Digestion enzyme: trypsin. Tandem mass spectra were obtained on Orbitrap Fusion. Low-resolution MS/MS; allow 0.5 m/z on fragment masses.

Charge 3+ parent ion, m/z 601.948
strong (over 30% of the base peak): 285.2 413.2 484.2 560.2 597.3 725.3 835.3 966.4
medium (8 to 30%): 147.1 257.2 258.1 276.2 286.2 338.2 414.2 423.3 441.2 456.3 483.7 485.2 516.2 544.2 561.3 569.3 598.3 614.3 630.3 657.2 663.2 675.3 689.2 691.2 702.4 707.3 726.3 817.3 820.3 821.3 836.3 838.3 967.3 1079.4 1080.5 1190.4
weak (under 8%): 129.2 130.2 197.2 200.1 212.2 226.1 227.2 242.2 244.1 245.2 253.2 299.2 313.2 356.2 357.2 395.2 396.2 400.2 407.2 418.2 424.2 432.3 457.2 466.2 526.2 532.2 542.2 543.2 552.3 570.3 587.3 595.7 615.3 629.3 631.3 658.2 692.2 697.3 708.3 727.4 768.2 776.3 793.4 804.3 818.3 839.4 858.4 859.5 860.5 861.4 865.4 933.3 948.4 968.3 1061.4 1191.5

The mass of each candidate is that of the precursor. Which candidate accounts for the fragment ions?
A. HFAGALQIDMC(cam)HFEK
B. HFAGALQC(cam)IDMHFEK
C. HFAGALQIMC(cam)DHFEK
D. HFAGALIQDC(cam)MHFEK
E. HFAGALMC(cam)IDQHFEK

C

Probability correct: 0.99
Assigned peaks: 147.1 (y(1)), 257.2 (a(2)), 276.2 (y(2)), 285.2 (b(2)), 338.2 (y(5)^2 or b(3)-H2O), 356.2 (b(3)), 395.2 (b(4)-H2O), 413.2 (b(4)), 414.2 (b(4) isotope), 418.2 (y(6)^2), 423.3 (y(3)), 424.2 (y(3) isotope), 441.2 (y(10)^3), 466.2 (b(5)-H2O), 483.7 (y(7)^2 or y(12)^3), 484.2 (b(5)), 542.2 (y(4)-H2O), 560.2 (y(4)), 561.3 (y(4) isotope), 569.3 (a(6)), 597.3 (b(6)), 598.3 (b(6) isotope), 657.2 (y(5)-H2O), 675.3 (y(5)), 691.2 (b(12)^2), 707.3 (b(7)-H2O), 817.3 (y(6)-H2O), 835.3 (y(6)), 836.3 (y(6) isotope), 838.3 (b(8)), 839.4 (b(8) isotope), 948.4 (y(7)-H2O), 966.4 (y(7)), 967.3 (y(7) isotope), 1079.4 (y(8)), 1080.5 (y(8) isotope), 1190.4 (y(9)-NH3), 1191.5 (y(9)-NH3 isotope)